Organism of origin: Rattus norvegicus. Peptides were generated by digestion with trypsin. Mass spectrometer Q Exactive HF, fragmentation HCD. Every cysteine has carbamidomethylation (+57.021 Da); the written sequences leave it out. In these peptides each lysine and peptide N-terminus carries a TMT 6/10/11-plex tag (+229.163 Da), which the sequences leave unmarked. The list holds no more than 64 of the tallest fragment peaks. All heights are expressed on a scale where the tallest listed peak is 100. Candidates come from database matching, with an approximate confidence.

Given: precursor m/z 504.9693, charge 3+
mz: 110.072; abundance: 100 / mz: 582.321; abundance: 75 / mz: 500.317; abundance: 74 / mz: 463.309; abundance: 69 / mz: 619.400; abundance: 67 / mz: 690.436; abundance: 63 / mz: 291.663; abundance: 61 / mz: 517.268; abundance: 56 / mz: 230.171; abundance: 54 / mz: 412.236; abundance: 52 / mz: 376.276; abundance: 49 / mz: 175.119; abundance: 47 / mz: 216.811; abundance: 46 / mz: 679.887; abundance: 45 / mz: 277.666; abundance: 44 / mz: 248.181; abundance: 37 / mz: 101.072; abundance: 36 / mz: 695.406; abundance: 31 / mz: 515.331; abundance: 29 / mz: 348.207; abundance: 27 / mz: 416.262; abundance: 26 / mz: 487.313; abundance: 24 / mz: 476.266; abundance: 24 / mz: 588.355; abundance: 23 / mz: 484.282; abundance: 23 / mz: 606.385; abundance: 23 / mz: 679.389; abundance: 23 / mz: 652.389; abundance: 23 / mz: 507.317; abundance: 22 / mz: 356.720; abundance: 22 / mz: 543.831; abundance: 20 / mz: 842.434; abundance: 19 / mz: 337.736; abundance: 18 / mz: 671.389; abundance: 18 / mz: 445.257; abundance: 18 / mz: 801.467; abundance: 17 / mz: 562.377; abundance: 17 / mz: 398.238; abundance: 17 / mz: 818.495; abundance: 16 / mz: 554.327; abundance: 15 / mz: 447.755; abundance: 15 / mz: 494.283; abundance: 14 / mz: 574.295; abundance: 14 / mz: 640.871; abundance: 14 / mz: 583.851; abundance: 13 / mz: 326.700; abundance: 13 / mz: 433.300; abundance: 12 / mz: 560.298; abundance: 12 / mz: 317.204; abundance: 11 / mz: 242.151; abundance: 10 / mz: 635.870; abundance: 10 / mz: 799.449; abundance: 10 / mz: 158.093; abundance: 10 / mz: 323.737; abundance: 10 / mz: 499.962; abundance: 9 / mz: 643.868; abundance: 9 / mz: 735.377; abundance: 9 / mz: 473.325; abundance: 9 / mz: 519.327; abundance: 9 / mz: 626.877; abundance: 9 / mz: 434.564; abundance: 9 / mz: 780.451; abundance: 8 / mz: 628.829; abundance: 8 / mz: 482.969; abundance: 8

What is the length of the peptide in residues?
Number of residues: 10.

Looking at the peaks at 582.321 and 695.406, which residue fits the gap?
The gap amounts to 113.085; the matching residue is leucine or isoleucine (L/I) at residue mass 113.084.

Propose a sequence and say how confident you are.
QSHLQAGVSK
Estimated probability: 0.90
Runners-up: SQHLQAGVSK 0.10
The peaks leave doubt about the order of one residue pair.

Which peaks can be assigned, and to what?
101.07 → imm Q
110.07 → imm H
230.17 → whole tag
242.15 → internal LQ
291.66 → b3++
348.21 → b4++
376.28 → y1
412.24 → b5++
447.76 → b6++
463.31 → y2
476.27 → b7++
554.33 → a3
562.38 → y3
582.32 → b3
619.40 → y4
690.44 → y5
695.41 → b4
801.47 → y6-NH3
818.50 → y6
Probable co-eluting peptide: TVSAM[+15.9949]QHVLQR, 3+, precursor 505.62. Ions: y1 175.12, y3 416.26, y4 515.33, b4 588.36, y5 652.39, y6 780.45